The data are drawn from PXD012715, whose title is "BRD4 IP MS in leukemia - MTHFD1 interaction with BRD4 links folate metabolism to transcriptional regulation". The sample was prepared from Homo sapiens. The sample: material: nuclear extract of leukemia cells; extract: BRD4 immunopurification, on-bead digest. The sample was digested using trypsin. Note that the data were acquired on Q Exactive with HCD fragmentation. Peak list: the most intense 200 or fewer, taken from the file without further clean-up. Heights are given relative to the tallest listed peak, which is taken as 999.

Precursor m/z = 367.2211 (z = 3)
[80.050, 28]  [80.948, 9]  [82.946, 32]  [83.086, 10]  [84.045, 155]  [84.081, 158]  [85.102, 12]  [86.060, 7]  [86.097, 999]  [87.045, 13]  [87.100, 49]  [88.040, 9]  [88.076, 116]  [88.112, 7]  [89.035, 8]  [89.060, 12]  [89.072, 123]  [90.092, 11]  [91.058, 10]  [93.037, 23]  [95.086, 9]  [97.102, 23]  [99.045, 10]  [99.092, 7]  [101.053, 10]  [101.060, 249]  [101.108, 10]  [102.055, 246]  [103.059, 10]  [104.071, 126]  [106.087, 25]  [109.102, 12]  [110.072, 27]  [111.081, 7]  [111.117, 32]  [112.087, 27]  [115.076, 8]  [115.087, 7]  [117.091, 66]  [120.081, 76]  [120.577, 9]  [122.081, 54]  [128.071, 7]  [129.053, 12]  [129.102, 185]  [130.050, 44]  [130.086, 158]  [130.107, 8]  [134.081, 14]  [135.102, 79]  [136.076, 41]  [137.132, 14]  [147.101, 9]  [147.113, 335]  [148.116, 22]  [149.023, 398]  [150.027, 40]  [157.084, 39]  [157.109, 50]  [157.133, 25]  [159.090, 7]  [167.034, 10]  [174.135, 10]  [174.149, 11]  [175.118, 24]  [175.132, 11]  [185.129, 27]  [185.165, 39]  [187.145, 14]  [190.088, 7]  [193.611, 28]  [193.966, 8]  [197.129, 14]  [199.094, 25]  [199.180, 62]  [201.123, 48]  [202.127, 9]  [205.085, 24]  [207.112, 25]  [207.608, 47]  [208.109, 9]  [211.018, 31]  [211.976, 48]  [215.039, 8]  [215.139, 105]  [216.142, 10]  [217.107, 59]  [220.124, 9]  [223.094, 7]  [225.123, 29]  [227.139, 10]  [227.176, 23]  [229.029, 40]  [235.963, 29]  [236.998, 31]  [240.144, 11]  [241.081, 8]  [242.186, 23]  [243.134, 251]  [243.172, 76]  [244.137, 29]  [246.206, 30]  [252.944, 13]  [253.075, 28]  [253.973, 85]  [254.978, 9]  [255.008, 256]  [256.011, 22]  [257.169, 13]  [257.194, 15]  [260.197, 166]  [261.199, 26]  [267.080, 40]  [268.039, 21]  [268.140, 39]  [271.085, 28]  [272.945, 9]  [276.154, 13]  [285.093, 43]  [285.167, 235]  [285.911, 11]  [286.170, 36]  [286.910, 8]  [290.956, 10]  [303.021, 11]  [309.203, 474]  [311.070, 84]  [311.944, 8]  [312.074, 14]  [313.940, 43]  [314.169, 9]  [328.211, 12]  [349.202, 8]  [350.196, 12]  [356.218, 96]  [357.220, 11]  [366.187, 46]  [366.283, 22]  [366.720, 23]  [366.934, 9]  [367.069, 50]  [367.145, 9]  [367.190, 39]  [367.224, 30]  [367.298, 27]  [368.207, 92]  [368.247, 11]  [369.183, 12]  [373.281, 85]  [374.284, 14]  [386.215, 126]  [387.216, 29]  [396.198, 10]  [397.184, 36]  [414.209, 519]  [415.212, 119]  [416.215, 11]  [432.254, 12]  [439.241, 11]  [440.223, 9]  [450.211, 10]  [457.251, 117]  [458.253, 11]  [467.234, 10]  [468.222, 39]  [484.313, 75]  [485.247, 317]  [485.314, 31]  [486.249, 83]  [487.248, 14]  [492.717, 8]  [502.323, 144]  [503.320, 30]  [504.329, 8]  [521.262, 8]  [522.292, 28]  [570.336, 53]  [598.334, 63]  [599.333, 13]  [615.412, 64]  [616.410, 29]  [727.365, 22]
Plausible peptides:
* EQLRAEILK, probability 70%
* EQRLAEILK, probability 15%
Observed mass: 1098.641 Da
Labelled peaks (top candidate): 86.097 imm L/I | 147.113 y1+ | 102.055 a1+ | 129.102 y1-H2O+ | 260.197 y2+ | 84.081 imm K-NH3 | 130.086 y1-NH3+ | 84.045 imm E-H2O | 502.323 y4+ | 356.218 internal-EIL | 373.281 y3+ | 243.172 y2-NH3+ | 484.313 y4-H2O+ | 598.334 b5+ | 570.336 a5+ | 87.100 imm L/I isotope | 485.314 y4-H2O+ isotope | 112.087 imm R-NH3 | 261.199 y2+ isotope | 242.186 y2-H2O+ | 148.116 y1+ isotope | 374.284 y3+ isotope | 187.145 y3++ | 599.333 b5+ isotope | 357.220 internal-EIL isotope | 103.059 a1+ isotope | 101.108 imm K | 314.169 internal-AEI | 130.107 y1-H2O+ isotope | 241.081 b2-NH3+